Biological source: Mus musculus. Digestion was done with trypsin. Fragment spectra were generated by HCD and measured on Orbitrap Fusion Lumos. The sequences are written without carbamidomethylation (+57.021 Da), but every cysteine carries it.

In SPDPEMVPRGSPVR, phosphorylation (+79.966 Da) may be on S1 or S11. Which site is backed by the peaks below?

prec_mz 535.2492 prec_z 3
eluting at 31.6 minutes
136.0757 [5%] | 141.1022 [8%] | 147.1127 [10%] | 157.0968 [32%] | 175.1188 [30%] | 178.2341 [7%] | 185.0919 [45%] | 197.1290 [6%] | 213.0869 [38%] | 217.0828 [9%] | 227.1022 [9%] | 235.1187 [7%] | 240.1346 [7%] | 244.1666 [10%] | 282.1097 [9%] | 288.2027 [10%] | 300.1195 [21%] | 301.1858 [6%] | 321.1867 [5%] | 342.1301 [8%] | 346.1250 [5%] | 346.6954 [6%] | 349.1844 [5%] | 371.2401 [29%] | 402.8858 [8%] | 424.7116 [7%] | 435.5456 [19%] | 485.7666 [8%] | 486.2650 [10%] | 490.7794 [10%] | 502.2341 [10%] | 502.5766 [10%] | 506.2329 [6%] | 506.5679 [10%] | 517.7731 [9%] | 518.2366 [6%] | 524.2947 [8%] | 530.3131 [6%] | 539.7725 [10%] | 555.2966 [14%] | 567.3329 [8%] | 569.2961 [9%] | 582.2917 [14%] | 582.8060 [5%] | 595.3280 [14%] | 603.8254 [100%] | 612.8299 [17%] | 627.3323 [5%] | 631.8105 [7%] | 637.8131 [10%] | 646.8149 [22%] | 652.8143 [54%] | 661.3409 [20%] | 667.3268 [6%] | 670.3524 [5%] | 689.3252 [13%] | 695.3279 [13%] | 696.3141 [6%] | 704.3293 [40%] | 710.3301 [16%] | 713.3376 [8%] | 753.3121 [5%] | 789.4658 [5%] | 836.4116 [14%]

ion(s): b2 at 185.0919, b3 at 300.1195 and y11(2+) at 652.8143 | fits: S11 | does not fit: S1. The site is S11, and the peptide is written SPDPEMVPRGS[+79.9663]PVR.

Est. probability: 99%
Peak assignments: a2 = 157.0968, y1 = 175.1188, b2 = 185.0919, internal VP = 197.1290, internal PD = 213.0869, internal PE = 227.1022, b3-18 = 282.1097, b3 = 300.1195, internal DPE = 342.1301, y3 = 371.2401, y7(2+) = 424.7116, y11(3+) = 435.5456, y9-98(2+) = 490.7794, y9(2+) = 539.7725, y10-98(2+) = 555.2966, y11-98(2+) = 603.8254, y11(2+) = 652.8143, y12-98(2+) = 661.3409, y12(2+) = 710.3301